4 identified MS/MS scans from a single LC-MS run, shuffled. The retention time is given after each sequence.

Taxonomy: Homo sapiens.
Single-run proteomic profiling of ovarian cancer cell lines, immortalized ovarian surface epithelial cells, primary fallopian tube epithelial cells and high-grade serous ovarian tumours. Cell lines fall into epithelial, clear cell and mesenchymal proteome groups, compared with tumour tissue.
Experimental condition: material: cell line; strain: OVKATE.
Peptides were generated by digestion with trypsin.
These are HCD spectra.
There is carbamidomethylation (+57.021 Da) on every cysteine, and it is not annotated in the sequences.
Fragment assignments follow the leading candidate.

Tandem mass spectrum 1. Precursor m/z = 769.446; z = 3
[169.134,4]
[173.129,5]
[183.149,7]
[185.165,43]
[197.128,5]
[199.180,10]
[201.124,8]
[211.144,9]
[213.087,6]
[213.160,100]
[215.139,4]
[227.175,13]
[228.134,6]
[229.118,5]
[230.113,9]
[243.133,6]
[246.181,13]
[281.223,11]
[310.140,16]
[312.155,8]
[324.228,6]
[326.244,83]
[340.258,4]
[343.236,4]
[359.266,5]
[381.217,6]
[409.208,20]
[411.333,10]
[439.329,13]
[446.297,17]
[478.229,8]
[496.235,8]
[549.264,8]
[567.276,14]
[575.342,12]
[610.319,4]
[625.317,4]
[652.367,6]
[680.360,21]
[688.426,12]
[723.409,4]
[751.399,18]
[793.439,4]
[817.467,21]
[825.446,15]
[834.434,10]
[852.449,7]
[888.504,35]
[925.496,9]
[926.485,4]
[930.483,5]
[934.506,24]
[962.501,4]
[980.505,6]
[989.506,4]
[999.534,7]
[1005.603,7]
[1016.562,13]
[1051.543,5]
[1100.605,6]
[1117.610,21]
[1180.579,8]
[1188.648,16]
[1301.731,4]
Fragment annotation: 246.181 y2 +VK, 359.266 y3 +I, 446.297 y4 +S, 575.342 y5 +E, 688.426 y6 +I, 817.467 y7 +E, 888.504 y8 +A, 1016.562 y9 +Q, 1117.610 y10 +T, 1188.648 y11 +A, 1301.731 y12 +L, 934.506 y18++, 213.160 b2 +VL, 326.244 b3 +L, 439.329 b4 +L, 1005.603 b10, 215.139 y4-NH3++, 999.534 y9-NH3, 925.496 y18-H2O++, 185.165 a2, 411.333 a4, 173.129 internal SI-CO, 183.149 internal LP-CO, 199.180 internal LL-CO, 201.124 internal SI, 211.144 internal LP, 213.087 internal PD, 227.175 internal LL, 230.113 internal TQ, 243.133 internal EI, 310.140 internal PPD, 312.155 internal PDV, 324.228 internal LLP, 340.258 internal LLL, 409.208 internal PPDV, 567.276 internal PPDVSA
Leading candidate: VLLLPPDVSALATQAEIESIVK
How sure: secure
Retention time: 243.9 min

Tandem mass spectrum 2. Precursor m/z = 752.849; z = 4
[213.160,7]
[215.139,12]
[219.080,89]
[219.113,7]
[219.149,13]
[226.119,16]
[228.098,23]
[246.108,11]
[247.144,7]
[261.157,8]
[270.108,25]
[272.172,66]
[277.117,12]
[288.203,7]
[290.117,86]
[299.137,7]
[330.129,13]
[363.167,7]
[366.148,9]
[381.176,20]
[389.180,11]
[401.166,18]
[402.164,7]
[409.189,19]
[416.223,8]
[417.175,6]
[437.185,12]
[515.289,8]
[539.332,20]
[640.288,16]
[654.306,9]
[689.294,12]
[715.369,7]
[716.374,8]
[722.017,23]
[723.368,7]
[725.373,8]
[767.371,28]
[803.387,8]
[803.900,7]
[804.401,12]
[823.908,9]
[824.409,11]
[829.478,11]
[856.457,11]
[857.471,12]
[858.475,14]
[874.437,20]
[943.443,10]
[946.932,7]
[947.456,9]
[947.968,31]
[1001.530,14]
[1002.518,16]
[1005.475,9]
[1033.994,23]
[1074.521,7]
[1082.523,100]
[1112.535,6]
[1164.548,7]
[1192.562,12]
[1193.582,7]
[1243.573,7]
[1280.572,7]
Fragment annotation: 272.172 y2 +PR, 1280.572 y12, 767.371 y14++ +PR, 823.908 y15++ +I, 874.437 y16++ +T, 947.968 y17++ +F, 1005.475 y18++ +D, 1033.994 y19++ +G, 1082.523 y20++ +P, 722.017 y20+++, 1192.562 y22++ +GY, 219.080 b2 +AM[+15.9949], 290.117 b3 +A, 437.185 b4 +F, 226.119 b3-CH4SO, 409.189 a4, 215.139 internal TI, 219.113 internal AF, 228.098 internal STG-H2O, 246.108 internal STG, 270.108 internal PGD, 299.137 internal PSGG, 366.148 internal M[+15.9949]AF, 417.175 internal PGDF, 824.409 y15++ isotope
Leading candidate: AM[+15.9949]AFSTGYPGDFTIPRPSGGGVHCQEPR
How sure: secure
Retention time: 138.9 min

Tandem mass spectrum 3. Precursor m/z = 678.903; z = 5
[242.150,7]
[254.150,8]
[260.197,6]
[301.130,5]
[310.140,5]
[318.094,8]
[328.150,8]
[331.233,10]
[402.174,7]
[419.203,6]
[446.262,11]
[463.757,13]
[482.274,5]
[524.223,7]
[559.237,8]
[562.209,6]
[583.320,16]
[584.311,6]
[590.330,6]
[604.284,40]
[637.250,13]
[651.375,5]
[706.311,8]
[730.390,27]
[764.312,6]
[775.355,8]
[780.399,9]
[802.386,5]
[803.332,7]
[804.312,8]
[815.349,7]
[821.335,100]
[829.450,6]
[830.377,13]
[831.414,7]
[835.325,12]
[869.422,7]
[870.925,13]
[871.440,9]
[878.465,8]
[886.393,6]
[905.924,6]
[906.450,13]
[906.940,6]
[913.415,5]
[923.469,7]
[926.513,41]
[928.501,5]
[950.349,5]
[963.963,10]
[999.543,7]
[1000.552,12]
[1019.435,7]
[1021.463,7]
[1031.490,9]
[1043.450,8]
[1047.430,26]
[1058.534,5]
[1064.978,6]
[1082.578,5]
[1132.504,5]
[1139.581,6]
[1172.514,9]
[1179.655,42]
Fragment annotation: 260.197 y2 +LK, 331.233 y3 +A, 446.262 y4 +D, 583.320 y5 +H, 730.390 y6 +F, 829.450 y7 +V, 926.513 y8 +P, 463.757 y8++, 1082.578 y10 +GV, 1179.655 y11 +P, 590.330 y11++, 870.925 y15++, 906.450 y16++ +A, 963.963 y17++ +D, 1021.463 y18++ +D, 1064.978 y19++ +S, 1172.514 y21++ +TN, 559.237 b5, 706.311 b6 +F, 821.335 b7 +D, 1047.430 b9 +PE, 524.223 b9++, 803.332 b7-H2O, 804.312 b7-NH3, 1019.435 a9, 254.150 internal PGV, 301.130 internal YH, 310.140 internal PET-H2O, 318.094 internal SDD, 328.150 internal PET, 402.174 internal TYH, 419.203 internal RFD, 562.209 internal CTYH
Leading candidate: GCGQRFDPETNSDDACTYHPGVPVFHDALK
How sure: secure
Retention time: 129.1 min

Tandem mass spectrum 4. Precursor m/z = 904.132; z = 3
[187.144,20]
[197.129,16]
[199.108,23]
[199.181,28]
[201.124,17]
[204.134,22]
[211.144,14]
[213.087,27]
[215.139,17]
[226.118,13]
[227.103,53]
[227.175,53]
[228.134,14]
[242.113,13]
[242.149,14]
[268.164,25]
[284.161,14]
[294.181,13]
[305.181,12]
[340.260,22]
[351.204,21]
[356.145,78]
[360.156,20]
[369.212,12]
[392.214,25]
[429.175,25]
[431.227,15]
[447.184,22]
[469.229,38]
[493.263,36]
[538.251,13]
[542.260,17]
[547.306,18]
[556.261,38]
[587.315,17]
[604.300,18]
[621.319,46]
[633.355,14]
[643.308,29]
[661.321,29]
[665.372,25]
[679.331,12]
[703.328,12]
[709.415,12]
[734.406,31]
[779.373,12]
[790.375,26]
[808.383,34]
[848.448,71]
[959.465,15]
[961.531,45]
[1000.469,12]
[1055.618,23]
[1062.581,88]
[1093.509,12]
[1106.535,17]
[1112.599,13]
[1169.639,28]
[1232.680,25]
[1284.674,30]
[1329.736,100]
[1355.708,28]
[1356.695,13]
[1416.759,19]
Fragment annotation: 204.134 y2 +GK, 305.181 y3 +T, 392.214 y4 +S, 493.263 y5 +T, 621.319 y6 +Q, 734.406 y7 +I, 848.448 y8 +N, 961.531 y9 +L, 1062.581 y10 +T, 1232.680 y12 +GI, 1329.736 y13 +P, 665.372 y13++, 1416.759 y14 +S, 679.331 b6, 604.300 y6-NH3, 213.087 b2-H2O, 360.156 b3-H2O, 447.184 b4-H2O, 661.321 b6-H2O, 808.383 b7-H2O, 187.144 internal LT-CO, 197.129 internal LT-H2O, 199.108 internal PE-CO, 201.124 internal SL, 215.139 internal LT, 227.103 internal PE, 228.134 internal LN, 242.113 internal SPG, 242.149 internal IQ, 268.164 internal PGI, 356.145 internal PEE, 369.212 internal PGIT, 469.229 internal PEEL, 556.261 internal PEELS
Leading candidate: ETFSLTFPEELSPGITLNIQTSTGK
How sure: secure
Retention time: 232.2 min